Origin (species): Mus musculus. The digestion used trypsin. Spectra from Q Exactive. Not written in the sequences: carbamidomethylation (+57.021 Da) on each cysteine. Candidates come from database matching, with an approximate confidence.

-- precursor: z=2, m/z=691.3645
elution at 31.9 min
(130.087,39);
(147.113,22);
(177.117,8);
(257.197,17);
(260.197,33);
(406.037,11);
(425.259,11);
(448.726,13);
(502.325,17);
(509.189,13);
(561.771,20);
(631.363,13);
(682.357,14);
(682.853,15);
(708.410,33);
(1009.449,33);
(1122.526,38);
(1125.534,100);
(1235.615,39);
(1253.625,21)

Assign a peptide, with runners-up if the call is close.
1. KKDESYEELLK - 0.99

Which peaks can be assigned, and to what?
- 147.113: y1 +K
- 260.197: y2 +L
- 502.325: y4 +EL
- 631.363: y5 +E
- 1125.534: y9
- 1253.625: y10 +K
- 257.197: b2 +KK
- 1009.449: b8
- 1122.526: b9 +L
- 561.771: b9^2
- 1235.615: b10 +L
- 130.087: y1-NH3
- 682.357: parent-H2O^2
- 682.853: parent-NH3^2
- 509.189: ESYE internal